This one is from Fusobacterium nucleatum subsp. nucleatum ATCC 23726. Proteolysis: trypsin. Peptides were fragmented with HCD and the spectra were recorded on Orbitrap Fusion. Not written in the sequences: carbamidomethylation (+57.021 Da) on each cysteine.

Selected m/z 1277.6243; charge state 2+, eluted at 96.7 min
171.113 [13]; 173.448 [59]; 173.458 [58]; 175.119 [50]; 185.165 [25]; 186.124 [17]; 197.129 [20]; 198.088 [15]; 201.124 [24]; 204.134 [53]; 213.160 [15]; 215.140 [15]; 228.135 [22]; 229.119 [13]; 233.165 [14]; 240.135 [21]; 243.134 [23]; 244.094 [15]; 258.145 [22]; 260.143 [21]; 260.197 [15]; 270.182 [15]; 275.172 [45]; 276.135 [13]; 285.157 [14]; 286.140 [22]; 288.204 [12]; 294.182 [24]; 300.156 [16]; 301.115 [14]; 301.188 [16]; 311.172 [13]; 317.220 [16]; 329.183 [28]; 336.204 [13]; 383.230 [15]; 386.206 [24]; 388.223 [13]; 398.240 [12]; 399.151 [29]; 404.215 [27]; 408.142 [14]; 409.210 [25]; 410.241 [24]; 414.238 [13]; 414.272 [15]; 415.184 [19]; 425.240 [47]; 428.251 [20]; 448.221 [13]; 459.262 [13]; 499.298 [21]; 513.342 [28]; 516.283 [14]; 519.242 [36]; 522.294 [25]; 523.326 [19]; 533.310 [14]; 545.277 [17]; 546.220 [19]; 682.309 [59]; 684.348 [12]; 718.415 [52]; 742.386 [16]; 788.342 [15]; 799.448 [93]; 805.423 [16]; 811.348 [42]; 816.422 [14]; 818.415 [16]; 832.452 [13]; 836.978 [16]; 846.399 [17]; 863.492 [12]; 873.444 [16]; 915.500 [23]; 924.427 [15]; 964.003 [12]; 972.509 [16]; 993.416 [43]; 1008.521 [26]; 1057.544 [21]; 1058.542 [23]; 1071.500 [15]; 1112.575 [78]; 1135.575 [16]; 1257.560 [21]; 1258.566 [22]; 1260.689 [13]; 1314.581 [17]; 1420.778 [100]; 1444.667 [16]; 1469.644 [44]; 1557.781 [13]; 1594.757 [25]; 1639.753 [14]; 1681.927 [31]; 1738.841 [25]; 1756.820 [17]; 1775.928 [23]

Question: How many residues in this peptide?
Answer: Its length is 24 residues.

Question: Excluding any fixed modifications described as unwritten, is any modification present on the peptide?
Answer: No modification to report.

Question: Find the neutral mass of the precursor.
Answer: M = (m/z − 1.00728) × 2 = 2553.234 Da.

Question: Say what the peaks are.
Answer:
y2 +GK	204.13
y3 +A	275.17
y4 +E	404.22
y5 +D	519.24
y6 +Y	682.31
y7 +E	811.35
y8 +I	924.43
y9 +F	1071.50
y11 +GE	1257.56
y13 +PD	1469.64
y15 +GL	1639.75
b2 +LV	213.16
b3 +G	270.18
b5 +TG	428.25
b9	915.50
y2-H2O	186.12
y3-NH3	258.15
y4-H2O	386.21
b5-H2O	410.24
b6-H2O	523.33
a2	185.17
internal DGL	286.14
internal GTGI	329.18
internal PDGE	399.15
internal EYD	408.14
internal KDGL	414.24
internal PDGEF	546.22
y11 iso1	1258.57

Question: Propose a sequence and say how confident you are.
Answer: LVGTGIMKDGLPDGEFIEYDEAGK - 0.99